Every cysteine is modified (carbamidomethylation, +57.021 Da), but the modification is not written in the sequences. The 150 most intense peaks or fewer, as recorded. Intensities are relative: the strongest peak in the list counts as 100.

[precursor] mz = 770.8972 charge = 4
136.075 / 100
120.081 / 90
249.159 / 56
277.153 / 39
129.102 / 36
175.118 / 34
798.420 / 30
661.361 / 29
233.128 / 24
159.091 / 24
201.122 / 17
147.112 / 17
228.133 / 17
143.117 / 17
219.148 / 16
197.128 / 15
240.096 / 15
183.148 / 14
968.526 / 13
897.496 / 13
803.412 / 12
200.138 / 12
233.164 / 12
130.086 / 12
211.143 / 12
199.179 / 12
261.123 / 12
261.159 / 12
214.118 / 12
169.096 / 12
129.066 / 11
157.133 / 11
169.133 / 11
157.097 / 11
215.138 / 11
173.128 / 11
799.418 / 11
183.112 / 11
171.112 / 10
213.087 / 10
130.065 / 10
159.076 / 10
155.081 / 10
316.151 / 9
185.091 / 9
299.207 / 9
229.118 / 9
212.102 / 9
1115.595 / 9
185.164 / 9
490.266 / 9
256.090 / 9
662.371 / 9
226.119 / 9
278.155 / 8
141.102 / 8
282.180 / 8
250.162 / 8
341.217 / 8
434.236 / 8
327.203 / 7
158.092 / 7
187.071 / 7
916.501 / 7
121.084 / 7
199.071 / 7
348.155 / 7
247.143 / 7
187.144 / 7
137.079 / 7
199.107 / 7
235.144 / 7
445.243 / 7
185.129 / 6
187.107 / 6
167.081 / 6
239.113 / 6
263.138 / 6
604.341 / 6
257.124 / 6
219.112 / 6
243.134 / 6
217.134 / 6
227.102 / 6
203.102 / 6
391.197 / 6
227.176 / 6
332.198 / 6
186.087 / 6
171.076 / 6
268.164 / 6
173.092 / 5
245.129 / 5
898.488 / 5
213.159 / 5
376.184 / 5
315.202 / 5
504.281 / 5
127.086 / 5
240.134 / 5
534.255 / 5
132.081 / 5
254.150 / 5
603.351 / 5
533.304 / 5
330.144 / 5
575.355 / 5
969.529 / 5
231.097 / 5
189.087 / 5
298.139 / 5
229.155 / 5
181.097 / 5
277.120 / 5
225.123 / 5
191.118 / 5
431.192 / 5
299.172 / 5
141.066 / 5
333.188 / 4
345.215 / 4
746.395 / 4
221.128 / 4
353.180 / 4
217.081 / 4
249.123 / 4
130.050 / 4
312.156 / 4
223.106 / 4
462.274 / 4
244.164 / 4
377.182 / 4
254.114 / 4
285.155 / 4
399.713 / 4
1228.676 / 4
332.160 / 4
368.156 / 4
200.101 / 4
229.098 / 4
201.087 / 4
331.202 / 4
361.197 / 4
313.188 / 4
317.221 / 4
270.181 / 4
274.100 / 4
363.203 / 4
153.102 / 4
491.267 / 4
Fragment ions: 120.081 imm(F) | 121.084 imm(F) M+1 | 136.075 imm(Y) | 137.079 imm(Y) M+1 | 158.092 y1-NH3 | 175.118 y1 | 214.118 int(VGG) | 228.133 int(GGL) | 249.159 a2 | 250.162 a2 M+1 | 268.164 int(GLP) | 277.153 b2 | 278.155 b2 M+1 | 298.139 int(LSD-H2O) | 316.151 int(LSD) | 327.203 int(VGGL) | 330.144 int(PYS-H2O) | 332.198 int(LFA) | 333.188 y3 | 348.155 int(PYS) | 376.184 int(DLF) | 377.182 int(YVGG) | 391.197 y8-NH3(2+) | 399.713 y8(2+) | 434.236 y4 | 462.274 a5 | 490.266 b5 | 491.267 b5 M+1 | 533.304 y5 | 575.355 a6 | 603.351 b6 | 604.341 y6 | 661.361 y7 | 798.420 y8 | 799.418 y8 M+1 | 897.496 y9 | 968.526 y10 | 969.529 y10 M+1 | 1115.595 y11 | 1228.676 y12
Proposed peptide: IYVGGLPYSTTEQQLSDLFAVHGAVTSAR
Chance of being right: 90%
Could also be: none
PTMs: none
Calculated monoisotopic mass: 3079.5615 Da
Precursor error: -0.6 ppm
Matched intensity: 41%
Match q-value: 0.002
Protein match: RNA-binding protein RbpA (rbpA, A0ABM8REB3)
Protein positions: 5-33
Measured neutral mass: 3079.560 Da
Residues the ladder does not order: I1-Y2, V3-G5, P7-D17, S27-A28

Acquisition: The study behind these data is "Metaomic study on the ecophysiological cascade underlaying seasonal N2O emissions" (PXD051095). Sample conditions: organism: wastewater treatment plant microbial community; extract: total protein, tryptic peptides. Protease: trypsin. The measurements used Q Exactive Plus as the mass spectrometer and HCD for fragmentation.